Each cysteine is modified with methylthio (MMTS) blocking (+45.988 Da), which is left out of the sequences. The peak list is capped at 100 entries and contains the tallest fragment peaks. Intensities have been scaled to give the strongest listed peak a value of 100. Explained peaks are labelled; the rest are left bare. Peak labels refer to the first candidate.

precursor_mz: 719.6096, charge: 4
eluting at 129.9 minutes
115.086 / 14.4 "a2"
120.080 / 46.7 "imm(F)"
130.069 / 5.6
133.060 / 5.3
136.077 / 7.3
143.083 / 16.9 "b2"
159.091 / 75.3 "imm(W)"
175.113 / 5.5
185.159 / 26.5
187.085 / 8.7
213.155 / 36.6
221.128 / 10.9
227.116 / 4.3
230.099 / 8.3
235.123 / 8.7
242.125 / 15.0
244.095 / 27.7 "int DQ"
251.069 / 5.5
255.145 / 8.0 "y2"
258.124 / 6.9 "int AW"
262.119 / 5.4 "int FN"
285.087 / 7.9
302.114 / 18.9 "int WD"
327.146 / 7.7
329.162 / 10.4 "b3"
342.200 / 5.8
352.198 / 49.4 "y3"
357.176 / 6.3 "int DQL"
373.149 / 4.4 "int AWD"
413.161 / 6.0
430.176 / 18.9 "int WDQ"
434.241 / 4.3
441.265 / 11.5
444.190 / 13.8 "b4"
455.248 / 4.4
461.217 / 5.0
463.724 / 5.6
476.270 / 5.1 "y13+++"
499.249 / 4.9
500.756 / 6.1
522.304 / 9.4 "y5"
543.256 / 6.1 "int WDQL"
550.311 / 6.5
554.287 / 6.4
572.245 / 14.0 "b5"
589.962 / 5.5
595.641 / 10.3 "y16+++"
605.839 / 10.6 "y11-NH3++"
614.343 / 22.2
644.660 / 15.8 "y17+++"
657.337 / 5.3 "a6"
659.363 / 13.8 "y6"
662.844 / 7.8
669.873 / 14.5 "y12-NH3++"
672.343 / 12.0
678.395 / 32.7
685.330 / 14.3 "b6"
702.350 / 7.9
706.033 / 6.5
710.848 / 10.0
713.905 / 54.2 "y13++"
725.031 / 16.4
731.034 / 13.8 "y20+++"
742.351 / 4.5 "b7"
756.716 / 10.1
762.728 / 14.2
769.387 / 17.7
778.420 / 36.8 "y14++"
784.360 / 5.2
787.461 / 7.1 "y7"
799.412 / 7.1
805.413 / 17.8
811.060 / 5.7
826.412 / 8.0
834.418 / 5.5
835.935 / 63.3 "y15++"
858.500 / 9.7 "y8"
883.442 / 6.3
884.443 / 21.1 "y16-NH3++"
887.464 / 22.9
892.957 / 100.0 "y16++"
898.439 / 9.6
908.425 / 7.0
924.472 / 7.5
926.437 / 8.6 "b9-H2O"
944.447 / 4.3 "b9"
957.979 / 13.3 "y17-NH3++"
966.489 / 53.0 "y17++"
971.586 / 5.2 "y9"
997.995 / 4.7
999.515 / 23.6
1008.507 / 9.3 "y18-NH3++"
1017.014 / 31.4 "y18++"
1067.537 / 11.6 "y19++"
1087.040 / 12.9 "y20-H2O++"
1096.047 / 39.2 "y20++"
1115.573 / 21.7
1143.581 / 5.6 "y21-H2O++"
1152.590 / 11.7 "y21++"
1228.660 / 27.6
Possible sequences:
- AAWDQLGTTFNDEAQQQLAKHGLPHV (99%)
Theoretical neutral mass: 2874.4049 Da
Matched intensity: 63%
Cleavages seen: 19 of 25
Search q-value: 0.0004
Residues whose order the peaks leave open: A14-Q17, G22-L23, H25-V26

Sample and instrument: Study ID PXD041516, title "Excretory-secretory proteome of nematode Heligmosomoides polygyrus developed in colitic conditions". Sample origin: Heligmosomoides polygyrus bakeri. Peptides were produced with trypsin as the protease. The experiment used LTQ Orbitrap Elite as its mass spectrometer.